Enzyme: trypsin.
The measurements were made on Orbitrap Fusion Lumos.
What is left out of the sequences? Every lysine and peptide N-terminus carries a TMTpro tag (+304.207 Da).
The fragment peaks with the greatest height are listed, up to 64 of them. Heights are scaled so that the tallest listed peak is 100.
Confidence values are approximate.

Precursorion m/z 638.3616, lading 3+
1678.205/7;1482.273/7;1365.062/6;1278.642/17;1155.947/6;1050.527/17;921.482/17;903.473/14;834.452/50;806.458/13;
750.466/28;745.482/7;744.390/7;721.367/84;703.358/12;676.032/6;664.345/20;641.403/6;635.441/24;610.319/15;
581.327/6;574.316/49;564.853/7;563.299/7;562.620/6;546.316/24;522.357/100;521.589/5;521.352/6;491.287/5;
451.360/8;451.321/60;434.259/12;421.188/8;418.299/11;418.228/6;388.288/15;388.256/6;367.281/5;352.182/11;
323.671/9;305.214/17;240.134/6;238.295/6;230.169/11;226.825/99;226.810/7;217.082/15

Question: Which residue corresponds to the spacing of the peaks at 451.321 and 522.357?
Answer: That is a gap of 71.036, so it matches alanine (A) (residue mass 71.037).

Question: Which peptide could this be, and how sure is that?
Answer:
- EETGISELDIAK, probability 99%

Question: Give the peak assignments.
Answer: y2 at 522.357 | b4 at 721.367 | y1 at 451.321 | b5 at 834.452 | y4 at 750.466 | y3 at 635.441 | b3 at 664.345 | intact tag at 305.214 | b7 at 1050.527 | b6 at 921.482 | b9 at 1278.642 | int. SE at 217.082 | b6-H2O at 903.473 | a5 at 806.458 | b4-H2O at 703.358 | b1 at 434.259 | b2 at 563.299

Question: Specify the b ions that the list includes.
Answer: b1, b2, b3, b4, b5, b6, b7 and b9.

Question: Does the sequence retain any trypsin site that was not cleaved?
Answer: None present.

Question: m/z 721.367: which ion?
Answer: That peak, m/z 721.367, is b4: the first 4 residues (EETG), charge 1+.